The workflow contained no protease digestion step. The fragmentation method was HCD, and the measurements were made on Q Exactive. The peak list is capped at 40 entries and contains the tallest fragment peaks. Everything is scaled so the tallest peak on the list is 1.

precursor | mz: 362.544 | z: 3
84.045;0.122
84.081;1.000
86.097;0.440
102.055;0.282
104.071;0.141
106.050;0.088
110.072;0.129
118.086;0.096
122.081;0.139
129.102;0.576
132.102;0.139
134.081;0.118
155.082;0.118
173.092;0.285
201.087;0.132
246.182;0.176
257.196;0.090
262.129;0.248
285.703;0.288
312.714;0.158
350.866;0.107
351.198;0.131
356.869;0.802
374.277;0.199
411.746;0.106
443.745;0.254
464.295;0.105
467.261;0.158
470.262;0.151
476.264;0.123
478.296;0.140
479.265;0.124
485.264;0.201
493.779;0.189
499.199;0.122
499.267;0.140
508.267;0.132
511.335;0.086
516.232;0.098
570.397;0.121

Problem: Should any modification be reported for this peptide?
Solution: Nope.

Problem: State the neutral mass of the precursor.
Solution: The m/z less the proton mass (1.00728), all multiplied by 3, is 1084.610 Da.

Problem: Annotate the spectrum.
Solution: y1 +V at 118.086, y2 +K at 246.182, y3 +K at 374.277, y5 +PV at 570.397, y5^2+ at 285.703, y8^2+ +EEE at 479.265, b4 at 516.232, y8-H2O^2+ at 470.262, b4-NH3 at 499.199, b8-NH3^2+ at 476.264, parent-NH3^3+ at 356.869, E-H2O immonium at 84.045, K-NH3 immonium at 84.081, E immonium at 102.055

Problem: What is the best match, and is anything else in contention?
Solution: KEEEPVKKV [very high]

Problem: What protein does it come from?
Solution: Heterogeneous nuclear ribonucleoprotein A/B (HNRNPAB, Q99729), residues 203 to 211.

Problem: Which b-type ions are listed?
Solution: b4.